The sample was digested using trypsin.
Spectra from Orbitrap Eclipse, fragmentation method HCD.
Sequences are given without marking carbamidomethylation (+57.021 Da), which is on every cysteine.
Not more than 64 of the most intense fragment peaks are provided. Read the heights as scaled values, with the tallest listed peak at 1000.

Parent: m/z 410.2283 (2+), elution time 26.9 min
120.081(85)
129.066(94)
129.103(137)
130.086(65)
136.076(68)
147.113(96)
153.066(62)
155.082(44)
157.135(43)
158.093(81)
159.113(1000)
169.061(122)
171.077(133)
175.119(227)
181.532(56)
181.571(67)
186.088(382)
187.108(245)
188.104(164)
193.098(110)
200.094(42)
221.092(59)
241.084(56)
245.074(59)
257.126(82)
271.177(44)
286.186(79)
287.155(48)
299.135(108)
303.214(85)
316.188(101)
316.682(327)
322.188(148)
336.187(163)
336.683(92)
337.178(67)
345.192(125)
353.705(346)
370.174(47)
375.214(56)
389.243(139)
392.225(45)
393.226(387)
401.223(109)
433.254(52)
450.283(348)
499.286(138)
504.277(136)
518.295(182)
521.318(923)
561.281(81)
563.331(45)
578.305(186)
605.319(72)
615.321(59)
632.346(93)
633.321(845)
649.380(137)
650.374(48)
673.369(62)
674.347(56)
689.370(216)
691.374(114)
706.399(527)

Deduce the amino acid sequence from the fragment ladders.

The precursor ion (m/z 410.2283, charge 2+) has a neutral mass of 818.442 Da.

y series (read from the C-terminus; start 19.018, water plus a proton):
y1 147.113: +128.095 = K
y2 303.214: +156.101 = R
y3 450.283: +147.069 = F
y4 521.318: +71.035 = A
y5 649.380: +128.062 = Q
y6 706.399: +57.019 = G
Step from the final y ion to the whole peptide (MH+): 113.05 = A with the terminal +42.01

b series, reading in from the N-terminus, initial value a proton (1.007):
b? 171.077: +170.070 = a gap, not read here
b? 299.135: +128.058 = Q
b? 370.174: +71.039 = A
The last b ion falls 431.26 short of MH+ minus water, which corresponds to a gap, not read here

matched_peptide = (ac)-AGQAFRK; calculated_mass = 818.440 Da.

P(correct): 99%
Fragment ions: 120.081 is immonium F, 129.103 is y1-H2O+, 130.086 is y1-NH3+, 147.113 is y1+, 153.066 is b2-H2O+, 171.077 is b2+, 257.126 is internal-GQA, 286.186 is y2-NH3+, 299.135 is b3+, 303.214 is y2+, 316.682 is y5-NH3++, 337.178 is b6++, 345.192 is y6-NH3++, 353.705 is y6++, 370.174 is b4+, 375.214 is internal-AFR, 401.223 is p-H2O++, 433.254 is y3-NH3+, 450.283 is y3+, 521.318 is y4+, 632.346 is y5-NH3+, 649.380 is y5+, 689.370 is y6-NH3+, 706.399 is y6+